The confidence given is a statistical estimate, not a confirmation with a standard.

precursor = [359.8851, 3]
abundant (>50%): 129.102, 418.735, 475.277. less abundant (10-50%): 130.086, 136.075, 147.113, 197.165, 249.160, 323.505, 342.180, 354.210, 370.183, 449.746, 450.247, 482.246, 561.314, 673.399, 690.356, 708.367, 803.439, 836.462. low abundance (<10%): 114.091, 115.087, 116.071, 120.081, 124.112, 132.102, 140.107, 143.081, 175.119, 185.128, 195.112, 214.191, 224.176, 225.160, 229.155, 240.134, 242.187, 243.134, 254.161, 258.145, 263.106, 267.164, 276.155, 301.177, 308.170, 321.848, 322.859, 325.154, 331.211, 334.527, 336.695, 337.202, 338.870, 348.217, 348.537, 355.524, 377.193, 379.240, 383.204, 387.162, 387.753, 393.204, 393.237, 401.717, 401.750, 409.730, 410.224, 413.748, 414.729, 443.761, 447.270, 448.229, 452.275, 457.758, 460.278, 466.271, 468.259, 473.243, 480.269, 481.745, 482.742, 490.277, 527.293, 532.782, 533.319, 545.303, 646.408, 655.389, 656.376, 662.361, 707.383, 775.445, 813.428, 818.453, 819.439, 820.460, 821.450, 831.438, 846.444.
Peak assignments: y1 at 147.113 | y2 at 276.155 | y4 at 460.278 | y6 at 673.399 | y6++ at 337.202 | y7 at 836.462 | y7++ at 418.735 | y8++ at 475.277 | b2 at 242.187 | b7++ at 401.750 | b8++ at 466.271 | y1-H2O at 129.102 | y1-NH3 at 130.086 | y2-H2O at 258.145 | y6-H2O at 655.389 | y6-NH3 at 656.376 | y7-H2O at 818.453 | y7-NH3 at 819.439 | y7-H2O++ at 409.730 | y7-NH3++ at 410.224 | b2-H2O at 224.176 | b2-NH3 at 225.160 | b5-NH3++ at 301.177 | b6-NH3++ at 336.695 | b7-NH3++ at 393.237 | b8-NH3++ at 457.758 | a2 at 214.191 | precursor-NH3+++ at 354.210 | int AL at 185.128 | int LE at 243.134 | int YGR at 377.193 | int YGRA at 448.229 | int IYGR at 490.277 | imm Y at 136.075
Likeliest peptide: KIYGRALEK - 0.99
Modifications: none
Chemical formula: C49H84N14O13
Monoisotopic mass: 1076.6342 Da
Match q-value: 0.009
Measured neutral mass: 1076.633 Da
Order not shown by the fragments: G4-R5, A6-L7

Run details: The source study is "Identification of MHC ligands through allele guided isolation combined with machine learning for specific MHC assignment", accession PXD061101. Taxonomy: Homo sapiens. Sample conditions: strain: LP-1; material: cell line MHC class I immunopeptides; extract: 35% acetonitrile C18 elution. The analysis was done without digesting the sample with a protease. Instrument used: Q Exactive. Fragmentation used: HCD.